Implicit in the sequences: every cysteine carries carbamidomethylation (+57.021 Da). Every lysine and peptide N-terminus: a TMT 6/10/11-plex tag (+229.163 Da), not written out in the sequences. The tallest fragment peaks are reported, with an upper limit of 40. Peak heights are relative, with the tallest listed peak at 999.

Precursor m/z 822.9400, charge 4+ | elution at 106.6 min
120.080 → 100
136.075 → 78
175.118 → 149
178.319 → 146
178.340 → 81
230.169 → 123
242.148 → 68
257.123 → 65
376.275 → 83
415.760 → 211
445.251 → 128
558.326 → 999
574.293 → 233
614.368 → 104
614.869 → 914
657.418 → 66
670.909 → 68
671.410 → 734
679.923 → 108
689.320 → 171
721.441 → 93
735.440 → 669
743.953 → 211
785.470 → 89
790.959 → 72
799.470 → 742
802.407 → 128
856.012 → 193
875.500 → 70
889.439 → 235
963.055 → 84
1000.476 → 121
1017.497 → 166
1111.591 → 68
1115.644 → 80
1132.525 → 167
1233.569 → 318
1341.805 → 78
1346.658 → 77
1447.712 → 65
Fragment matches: {"y1 +R": 175.118, "y4 +AQA": 445.251, "y5 +E": 574.293, "y6 +D": 689.320, "y7 +L": 802.407, "y8 +S": 889.439, "y9 +Q": 1017.497, "y10 +D": 1132.525, "y11 +T": 1233.569, "y12 +I": 1346.658, "y13 +T": 1447.712, "b3^2+ +KQD": 415.760, "b6 +IGD": 1115.644, "b6^2+": 558.326, "b7^2+ +I": 614.869, "b8 +L": 1341.805, "b8^2+": 671.410, "b9^2+ +Q": 735.440, "b10^2+ +Q": 799.470, "b11^2+ +I": 856.012, "y9-NH3": 1000.476, "b10-NH3^2+": 790.959, "b13-H2O^2+": 963.055, "internal LQ": 242.148, "internal QQ": 257.123, "whole tag": 230.169}
First choice: KQDIGDILQQIMTITDQSLDEAQAR
Probability: 99%
Close rivals: none in contention
PTMs: only the fixed ones; Molecular formula: C134[13C]8H240N36[15N]2O48S; Calculated monoisotopic mass: 3287.7437 Da; Intensity explained: 84%; Cleavages seen: 18 of 24; Source protein: Pre-B-cell leukemia transcription factor 1 (PBX1, P40424); Location: 40-64; Measured neutral mass: 3287.731 Da; Order not shown by the fragments: K1-D3, I4-D6, A22-A24

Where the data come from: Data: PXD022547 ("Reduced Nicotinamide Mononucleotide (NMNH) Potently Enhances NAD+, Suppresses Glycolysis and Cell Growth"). The sample material stems from Homo sapiens. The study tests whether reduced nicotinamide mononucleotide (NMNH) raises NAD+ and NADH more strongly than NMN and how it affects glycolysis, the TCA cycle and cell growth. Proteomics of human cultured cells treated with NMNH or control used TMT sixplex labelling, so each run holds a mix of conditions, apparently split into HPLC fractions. The peptides come from proteins digested with trypsin. Peptides were fragmented with HCD and the spectra were recorded on Orbitrap Fusion Lumos.